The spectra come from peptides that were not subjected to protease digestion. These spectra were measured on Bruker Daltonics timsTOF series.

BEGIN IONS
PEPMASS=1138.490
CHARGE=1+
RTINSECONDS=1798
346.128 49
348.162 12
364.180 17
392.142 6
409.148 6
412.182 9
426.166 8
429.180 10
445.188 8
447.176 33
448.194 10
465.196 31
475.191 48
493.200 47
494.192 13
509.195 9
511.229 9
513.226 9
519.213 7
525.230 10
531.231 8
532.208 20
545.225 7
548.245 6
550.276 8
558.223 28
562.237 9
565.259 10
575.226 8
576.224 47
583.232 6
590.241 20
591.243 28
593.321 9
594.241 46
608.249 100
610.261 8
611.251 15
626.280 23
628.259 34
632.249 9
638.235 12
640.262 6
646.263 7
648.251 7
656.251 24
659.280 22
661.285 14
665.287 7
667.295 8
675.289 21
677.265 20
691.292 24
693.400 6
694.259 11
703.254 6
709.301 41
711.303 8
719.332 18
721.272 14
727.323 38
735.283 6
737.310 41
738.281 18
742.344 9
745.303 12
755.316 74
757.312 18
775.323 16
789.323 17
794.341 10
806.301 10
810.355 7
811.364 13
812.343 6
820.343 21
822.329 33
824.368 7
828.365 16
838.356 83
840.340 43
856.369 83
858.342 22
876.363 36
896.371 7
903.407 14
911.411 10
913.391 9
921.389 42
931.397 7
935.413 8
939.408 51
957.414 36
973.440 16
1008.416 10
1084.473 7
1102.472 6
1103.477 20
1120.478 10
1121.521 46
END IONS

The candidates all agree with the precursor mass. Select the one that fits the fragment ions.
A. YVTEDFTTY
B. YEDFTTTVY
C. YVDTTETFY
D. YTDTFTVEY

A, sequence YVTEDFTTY.

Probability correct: 0.99
Matched peaks:
531.231: y4
646.263: y5
775.323: y6
876.363: y7
364.180: b3
608.249: b5
755.316: b6
856.369: b7
957.414: b8
513.226: y4-H2O
628.259: y5-H2O
757.312: y6-H2O
858.342: y7-H2O
590.241: b5-H2O
737.310: b6-H2O
838.356: b7-H2O
939.408: b8-H2O
727.323: a6
828.365: a7
1120.478: parent-H2O
392.142: internal-EDF
445.188: internal-VTED
465.196: internal-DFTT